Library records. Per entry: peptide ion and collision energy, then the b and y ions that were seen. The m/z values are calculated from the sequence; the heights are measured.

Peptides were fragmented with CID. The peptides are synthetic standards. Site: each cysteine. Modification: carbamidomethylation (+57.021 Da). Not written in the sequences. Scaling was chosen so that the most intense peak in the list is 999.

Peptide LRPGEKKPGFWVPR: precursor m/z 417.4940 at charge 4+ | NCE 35
136.589 26 y2++
175.119 112 y1
184.126 5 b3++
186.124 37 y3++
270.192 291 b2
270.505 291 b7+++
272.172 999 y2
277.158 46 b5++
279.163 62 y4++
302.855 12 b8+++
341.206 13 b6++
367.245 11 b3
370.885 17 b10+++
371.240 556 y3
372.222 157 y9+++
381.208 36 y6++
405.253 55 b7++
424.267 218 b4
429.735 16 y7++
432.912 340 b11+++
434.244 87 y11+++
453.780 12 b8++
465.935 250 b12+++
466.594 164 y12+++
482.290 49 b9++
493.782 70 y8++
498.286 19 b13+++
518.628 113 y13+++
553.309 177 b5
555.825 313 b10++
557.319 332 y4
648.864 436 b11++
650.862 15 y11++
681.404 36 b6
698.398 62 b12++
699.388 21 y12++
704.388 16 y5
761.409 5 y6
777.439 4 y13++
809.499 8 b7
858.462 14 y7
986.557 1 y8

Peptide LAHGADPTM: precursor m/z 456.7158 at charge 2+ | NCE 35
150.058 301 y1
185.128 11 b2
190.108 9 b4++
251.106 168 y2
322.187 27 b3
348.159 425 y3
364.655 15 y7++
379.209 13 b4
382.190 731 b8++
400.174 29 y8++
450.246 108 b5
463.186 21 y4
534.223 27 y5
565.273 369 b6
591.244 85 y6
662.326 318 b7
728.303 30 y7
763.373 999 b8
799.340 15 y8

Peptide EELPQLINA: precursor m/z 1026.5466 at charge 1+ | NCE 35
372.177 16 b3
430.266 8 y4
469.229 8 b4
558.325 11 y5
597.288 10 b5
655.377 602 y6
710.372 245 b6
768.461 150 y7
823.456 999 b7
897.504 16 y8
937.499 163 b8

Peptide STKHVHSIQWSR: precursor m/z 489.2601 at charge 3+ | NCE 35
159.095 4 b3++
175.119 41 y1
189.087 54 b2
227.624 3 b4++
262.151 47 y2
277.158 3 b5++
288.648 23 y4++
317.182 60 b3
345.688 402 b6++
388.706 40 y6++
389.204 177 b7++
445.746 450 b8++
448.230 373 y3
454.241 91 b4
457.236 354 y7++
506.770 157 y8++
509.775 164 b9++
553.309 122 b5
575.299 999 y9++
576.289 801 y4
602.815 43 b10++
639.347 662 y10++
646.331 33 b11++
689.373 221 y5
690.368 161 b6
776.405 460 y6
777.400 184 b7
890.484 8 b8
913.464 111 y7
1012.532 15 y8
1018.543 3 b9

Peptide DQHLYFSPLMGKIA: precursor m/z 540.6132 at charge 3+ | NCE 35
166.121 38 y3++
191.079 4 b3++
194.631 1 y4++
203.139 88 y2
244.093 21 b2
260.152 84 y5++
329.153 20 b5++
331.234 87 y3
365.220 999 y7++
381.152 34 b3
388.255 574 y4
402.687 35 b6++
408.736 214 y8++
446.203 617 b7++
482.270 256 y9++
494.730 312 b8++
519.296 724 y5
551.272 381 b9++
563.802 17 y10++
616.792 899 b10++
620.344 58 y11++
632.380 231 y6
645.303 67 b11++
657.299 67 b5
688.873 78 y12++
709.350 383 b12++
729.433 340 y7
765.892 930 b13++
804.367 160 b6
816.465 29 y8
891.400 504 b7
963.533 7 y9
988.452 3 b8
1101.536 56 b9
1232.577 7 b10
1289.598 5 b11
1417.693 1 b12

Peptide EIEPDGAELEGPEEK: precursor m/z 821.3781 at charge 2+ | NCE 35
243.134 6 b2
276.155 13 y2
372.177 63 b3
401.203 1 y7++
405.198 3 y3
465.724 2 y8++
469.229 2 b4
501.243 2 y9++
502.251 83 y4
529.754 4 y10++
559.272 420 y5
584.256 15 b5
587.267 5 y11++
635.794 999 y12++
641.278 16 b6
688.315 205 y6
700.315 267 y13++
712.315 108 b7
756.857 7 y14++
801.399 197 y7
841.357 52 b8
930.441 254 y8
954.441 50 b9
1001.479 59 y9
1058.500 113 y10
1083.484 128 b10
1140.505 26 b11
1173.527 28 y11
1237.558 1 b12
1270.580 824 y12
1366.601 14 b13
1399.622 62 y13
1495.643 24 b14
1512.706 1 y14

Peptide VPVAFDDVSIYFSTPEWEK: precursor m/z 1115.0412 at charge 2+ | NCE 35
367.234 22 b4
462.235 63 y3
514.302 37 b5
591.277 20 y4
629.329 78 b6
650.316 8 y10++
688.330 566 y5
743.367 10 y12++
744.356 244 b7
789.378 270 y6
843.425 187 b8
858.394 39 y14++
876.410 321 y7
930.457 43 b9
931.928 36 y15++
967.446 37 y16++
1016.981 22 y17++
1023.478 559 y8
1043.541 185 b10
1065.507 157 y18++
1186.542 999 y9
1206.604 140 b11
1299.626 245 y10
1353.672 97 b12
1386.658 722 y11
1440.705 27 b13
1485.726 170 y12
1541.752 64 b14
1600.753 174 y13
1715.780 187 y14
1767.848 28 b16
1862.848 136 y15
1933.885 98 y16
1953.927 11 b17

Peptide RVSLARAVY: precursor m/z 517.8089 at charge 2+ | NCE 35
182.081 327 y1
256.177 40 b2
264.169 8 b5++
281.150 105 y2
342.219 999 b6++
343.209 64 b3
346.708 13 y6++
352.187 5 y3
377.738 468 b7++
427.272 899 b8++
456.293 126 b4
508.288 89 y4
527.330 218 b5
579.325 71 y5
683.431 13 b6
692.409 118 y6
754.468 12 b7
779.441 477 y7
853.537 108 b8
878.509 526 y8

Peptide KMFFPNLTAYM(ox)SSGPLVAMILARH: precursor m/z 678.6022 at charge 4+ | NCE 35
204.109 1 b3++
247.479 5 y6+++
260.143 6 b2
271.158 6 y7+++
304.181 5 y8+++
305.195 6 y5++
312.178 25 y2
326.170 13 b5++
374.227 11 y10+++
383.191 51 b6++
383.215 51 y3
393.234 6 y11+++
406.234 18 y7++
407.211 43 b3
422.245 10 y12+++
439.733 44 b7++
451.255 18 y13+++
455.768 18 y8++
490.257 124 b8++
496.299 63 y4
512.310 18 y9++
525.776 107 b9++
554.280 623 b4
554.622 623 y15+++
560.837 42 y10++
578.301 245 y16+++
589.347 248 y11++
607.307 171 b10++
609.383 65 y5
611.983 260 y17+++
632.863 223 y12++
649.678 38 y18+++
651.332 157 b5
687.692 12 y19+++
724.341 120 b12++
740.424 170 y6
749.897 999 y14++
765.375 121 b6
767.857 68 b13++
769.066 91 y21+++
796.368 32 b14++
811.461 141 y7
831.429 960 y15++
852.777 53 b23+++
866.947 508 y16++
878.459 134 b7
901.436 33 b16++
910.529 72 y8
917.471 239 y17++
974.013 15 y18++
979.507 119 b8
986.489 19 b18++
1023.613 20 y9
1050.544 223 b9
1079.561 14 y20++
1108.551 6 b20++
1120.666 3 y10
1177.687 3 y11
1200.612 25 b22++
1213.607 39 b10
1226.629 6 y22++
1264.719 2 y12
1278.662 1 b23++
1351.751 1 y13
1360.643 2 b11
1447.675 1 b12
1498.787 1 y14
1534.707 1 b13